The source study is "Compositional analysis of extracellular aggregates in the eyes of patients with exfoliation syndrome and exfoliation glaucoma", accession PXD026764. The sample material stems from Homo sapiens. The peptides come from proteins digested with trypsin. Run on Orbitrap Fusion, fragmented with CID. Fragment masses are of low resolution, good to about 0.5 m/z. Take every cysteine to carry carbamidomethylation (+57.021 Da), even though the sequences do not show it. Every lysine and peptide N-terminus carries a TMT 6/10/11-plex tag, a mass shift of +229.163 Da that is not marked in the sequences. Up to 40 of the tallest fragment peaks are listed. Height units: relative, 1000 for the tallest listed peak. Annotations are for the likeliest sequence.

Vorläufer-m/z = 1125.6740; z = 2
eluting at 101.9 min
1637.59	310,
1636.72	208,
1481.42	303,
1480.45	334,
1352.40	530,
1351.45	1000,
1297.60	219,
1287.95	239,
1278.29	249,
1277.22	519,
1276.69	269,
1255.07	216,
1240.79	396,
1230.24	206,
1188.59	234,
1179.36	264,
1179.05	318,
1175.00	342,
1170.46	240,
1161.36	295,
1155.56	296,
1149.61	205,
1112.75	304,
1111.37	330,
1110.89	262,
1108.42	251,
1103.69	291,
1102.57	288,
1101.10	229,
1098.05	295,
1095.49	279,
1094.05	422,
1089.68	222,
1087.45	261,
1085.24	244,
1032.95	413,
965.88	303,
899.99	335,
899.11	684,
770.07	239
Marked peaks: y13 1351.45 | b7 899.11 | y13 M+1 1352.40 | b7 M+1 899.99 | y14 1480.45 | y14 M+1 1481.42 | b6 770.07 | y16 1636.72
Best hit: ISLAGVEPSLVQAALGQLVR
P(correct): 0.60
Runners-up: something unlisted - 0.40